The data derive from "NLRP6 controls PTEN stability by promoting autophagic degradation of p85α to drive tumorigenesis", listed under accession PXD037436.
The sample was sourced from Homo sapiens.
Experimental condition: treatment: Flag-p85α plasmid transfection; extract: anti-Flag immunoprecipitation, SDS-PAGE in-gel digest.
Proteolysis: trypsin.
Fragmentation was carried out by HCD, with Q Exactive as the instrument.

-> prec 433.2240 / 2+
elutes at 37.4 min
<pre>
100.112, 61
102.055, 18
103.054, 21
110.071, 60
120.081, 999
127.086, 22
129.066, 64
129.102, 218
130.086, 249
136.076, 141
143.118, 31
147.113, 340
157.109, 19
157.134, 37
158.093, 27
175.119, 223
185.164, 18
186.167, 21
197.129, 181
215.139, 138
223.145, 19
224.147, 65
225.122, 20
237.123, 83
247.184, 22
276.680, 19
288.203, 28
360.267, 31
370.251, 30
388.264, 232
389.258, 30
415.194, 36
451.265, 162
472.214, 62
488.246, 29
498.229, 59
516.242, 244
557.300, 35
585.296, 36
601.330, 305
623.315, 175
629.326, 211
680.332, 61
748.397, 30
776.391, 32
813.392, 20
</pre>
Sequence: REETIFA [very likely, 85%]; else another sequence or form [long shot, 15%]
Mods: none; Molecular formula: C38H60N10O13; Theoretical neutral mass: 864.4341 Da; Error: -0.8 ppm; Intensity explained: 41%; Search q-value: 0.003
Peak assignments:
- imm E, 102.055
- imm F, 120.081
- y2, 237.123
- b3, 415.194
- a4, 488.246
- b4-H2O, 498.229
- b4, 516.242
- a5, 601.330
- b5, 629.326
- a6, 748.397
- b6, 776.391